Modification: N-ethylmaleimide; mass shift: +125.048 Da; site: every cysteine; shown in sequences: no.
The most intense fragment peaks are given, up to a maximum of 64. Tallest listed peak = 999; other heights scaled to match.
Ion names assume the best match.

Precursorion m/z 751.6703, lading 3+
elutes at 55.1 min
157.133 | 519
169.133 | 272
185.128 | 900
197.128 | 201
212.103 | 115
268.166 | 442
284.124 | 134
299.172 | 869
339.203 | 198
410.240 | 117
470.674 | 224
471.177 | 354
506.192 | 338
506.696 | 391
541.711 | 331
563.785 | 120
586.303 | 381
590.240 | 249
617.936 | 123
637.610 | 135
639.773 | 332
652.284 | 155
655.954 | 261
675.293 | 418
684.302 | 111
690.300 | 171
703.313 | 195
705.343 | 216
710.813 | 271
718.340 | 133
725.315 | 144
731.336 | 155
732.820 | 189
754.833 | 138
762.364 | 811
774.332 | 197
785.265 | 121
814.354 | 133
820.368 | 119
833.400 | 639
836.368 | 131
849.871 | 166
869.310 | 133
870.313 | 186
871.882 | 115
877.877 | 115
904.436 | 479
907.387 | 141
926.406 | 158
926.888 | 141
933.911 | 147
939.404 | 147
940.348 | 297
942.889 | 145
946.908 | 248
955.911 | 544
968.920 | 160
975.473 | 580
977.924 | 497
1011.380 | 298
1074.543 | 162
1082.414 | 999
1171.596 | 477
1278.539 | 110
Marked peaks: no assignments
Best candidate: none found
Precursor neutral mass: 2251.989 Da

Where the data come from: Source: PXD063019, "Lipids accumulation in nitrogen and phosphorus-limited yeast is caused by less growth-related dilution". The study covers Yarrowia lipolytica and Rhodotorula toruloides. Recorded for this sample: strain: IFO0880; material: cells; method: label-free data-dependent acquisition, Orbitrap Fusion Lumos. Digestion of the proteins employed trypsin. For these spectra the fragmentation method was HCD.